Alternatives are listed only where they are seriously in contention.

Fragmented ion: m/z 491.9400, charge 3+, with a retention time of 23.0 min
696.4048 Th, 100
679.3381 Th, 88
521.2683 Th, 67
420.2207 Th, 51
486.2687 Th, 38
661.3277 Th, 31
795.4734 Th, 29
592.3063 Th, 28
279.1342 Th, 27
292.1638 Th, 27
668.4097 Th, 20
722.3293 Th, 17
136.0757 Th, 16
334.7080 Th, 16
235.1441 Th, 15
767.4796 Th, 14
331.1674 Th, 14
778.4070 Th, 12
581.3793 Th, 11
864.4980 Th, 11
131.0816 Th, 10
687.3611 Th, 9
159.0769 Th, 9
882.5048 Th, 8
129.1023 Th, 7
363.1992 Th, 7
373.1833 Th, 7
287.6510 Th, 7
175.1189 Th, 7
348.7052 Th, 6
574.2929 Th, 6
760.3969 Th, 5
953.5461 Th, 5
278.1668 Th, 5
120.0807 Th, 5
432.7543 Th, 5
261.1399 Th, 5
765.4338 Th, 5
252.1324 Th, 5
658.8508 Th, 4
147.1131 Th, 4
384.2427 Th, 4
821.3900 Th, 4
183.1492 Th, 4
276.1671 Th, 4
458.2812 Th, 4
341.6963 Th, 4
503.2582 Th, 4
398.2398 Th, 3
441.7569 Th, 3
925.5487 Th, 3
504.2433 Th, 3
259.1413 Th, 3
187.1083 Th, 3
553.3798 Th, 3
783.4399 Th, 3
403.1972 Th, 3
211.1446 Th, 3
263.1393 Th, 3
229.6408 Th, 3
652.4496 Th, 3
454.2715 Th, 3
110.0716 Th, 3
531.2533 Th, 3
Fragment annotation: y1 at 175.1189, y2 at 276.1671, y3 at 363.1992, y4 at 420.2207, y5 at 521.2683, y5^2+ at 261.1399, y6 at 592.3063, y7 at 679.3381, y8 at 778.4070, b3 at 373.1833, b4 at 486.2687, b5^2+ at 292.1638, b6 at 696.4048, b6^2+ at 348.7052, b7 at 795.4734, b7^2+ at 398.2398, b8 at 882.5048, b8^2+ at 441.7569, b9 at 953.5461, y2-NH3 at 259.1413, y4-NH3 at 403.1972, y5-H2O at 503.2582, y5-NH3 at 504.2433, y5-H2O^2+ at 252.1324, y6-H2O at 574.2929, y6-H2O^2+ at 287.6510, y7-H2O at 661.3277, y7-H2O^2+ at 331.1674, y8-H2O at 760.3969, b8-H2O at 864.4980, b8-H2O^2+ at 432.7543, a6 at 668.4097, a7 at 767.4796, a9 at 925.5487, SA-CO internal at 131.0816, SA internal at 159.0769, IP-CO internal at 183.1492, VS internal at 187.1083, IP internal at 211.1446
Top candidate: DTRIPLVSATGSTR
Match confidence: almost certain
Monoisotopic mass: 1472.7947 Da; Error: +2.3 ppm; Matched intensity: 78%; Bonds covered: 11 of 13; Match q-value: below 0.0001; Protein: aldehyde dehydrogenase (NAD(+)) (Celly_1128, F0RFK8); Neutral mass: 1472.798 Da

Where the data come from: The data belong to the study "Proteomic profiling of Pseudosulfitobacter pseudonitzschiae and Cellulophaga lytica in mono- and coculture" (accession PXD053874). Organisms in this study: Cellulophaga lytica and Pseudosulfitobacter pseudonitzschiae. Sample details: material: cells from agar colonies; medium: RMAR agar (1.2% agar). The digestion used trypsin. The fragmentation method was HCD, and the measurements were made on Orbitrap Exploris 480.